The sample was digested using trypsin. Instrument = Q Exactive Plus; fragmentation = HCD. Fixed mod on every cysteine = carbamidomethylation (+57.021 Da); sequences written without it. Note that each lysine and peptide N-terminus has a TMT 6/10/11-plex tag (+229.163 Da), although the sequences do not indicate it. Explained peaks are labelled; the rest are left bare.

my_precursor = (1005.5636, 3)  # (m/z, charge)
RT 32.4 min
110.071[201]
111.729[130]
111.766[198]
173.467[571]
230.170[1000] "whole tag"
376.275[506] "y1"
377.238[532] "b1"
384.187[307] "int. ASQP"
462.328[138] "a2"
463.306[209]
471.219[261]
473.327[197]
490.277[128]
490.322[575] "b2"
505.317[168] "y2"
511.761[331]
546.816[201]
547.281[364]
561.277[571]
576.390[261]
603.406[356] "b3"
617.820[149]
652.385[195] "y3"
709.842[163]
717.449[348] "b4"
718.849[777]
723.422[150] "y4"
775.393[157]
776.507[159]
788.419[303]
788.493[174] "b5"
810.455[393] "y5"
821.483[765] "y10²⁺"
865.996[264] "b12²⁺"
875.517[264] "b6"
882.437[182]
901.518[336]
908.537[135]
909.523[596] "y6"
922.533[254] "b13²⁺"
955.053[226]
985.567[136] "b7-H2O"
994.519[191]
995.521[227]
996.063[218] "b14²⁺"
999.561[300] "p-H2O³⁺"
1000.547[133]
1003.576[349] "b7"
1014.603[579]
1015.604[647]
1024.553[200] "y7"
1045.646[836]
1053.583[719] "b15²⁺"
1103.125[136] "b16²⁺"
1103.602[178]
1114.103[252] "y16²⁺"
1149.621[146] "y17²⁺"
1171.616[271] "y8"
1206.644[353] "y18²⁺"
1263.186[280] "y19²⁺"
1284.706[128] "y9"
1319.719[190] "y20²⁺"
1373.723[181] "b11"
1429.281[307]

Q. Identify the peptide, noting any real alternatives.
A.
1. FIINASQPASDKIFDVSAFEK (prob. 0.99)